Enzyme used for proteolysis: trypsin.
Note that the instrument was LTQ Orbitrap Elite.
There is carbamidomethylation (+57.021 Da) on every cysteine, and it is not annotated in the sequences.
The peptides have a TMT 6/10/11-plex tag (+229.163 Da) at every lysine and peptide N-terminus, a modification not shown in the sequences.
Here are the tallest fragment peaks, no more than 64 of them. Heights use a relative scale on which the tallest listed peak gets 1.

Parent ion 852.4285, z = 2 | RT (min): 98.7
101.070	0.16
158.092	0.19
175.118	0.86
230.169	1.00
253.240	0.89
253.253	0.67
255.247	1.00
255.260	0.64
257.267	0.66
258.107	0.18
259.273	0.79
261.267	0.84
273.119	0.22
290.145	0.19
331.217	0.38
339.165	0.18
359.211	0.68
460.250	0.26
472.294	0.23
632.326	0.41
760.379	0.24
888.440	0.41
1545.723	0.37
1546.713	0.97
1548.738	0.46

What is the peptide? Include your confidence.
ELCQQVQEVADR 99%

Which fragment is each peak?
230.169 whole tag | 175.118 y1 | 359.211 b1 | 888.440 b5 | 632.326 b3 | 331.217 a1 | 460.250 y4 | 760.379 b4 | 472.294 b2 | 273.119 y2-NH3 | 290.145 y2 | 158.092 y1-NH3 | 101.070 imm Q

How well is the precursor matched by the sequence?
m/z (calc) = 852.4328; error = -5.1 ppm.

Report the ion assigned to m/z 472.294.
The ion at m/z 472.294 is b2, corresponding to the first 2 residues (EL), charge 1+.

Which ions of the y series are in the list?
y1, y2 and y4.

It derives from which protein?
RNA helicase (MGAL_10B024638, A0A8B6FPS5), residues 345 to 356.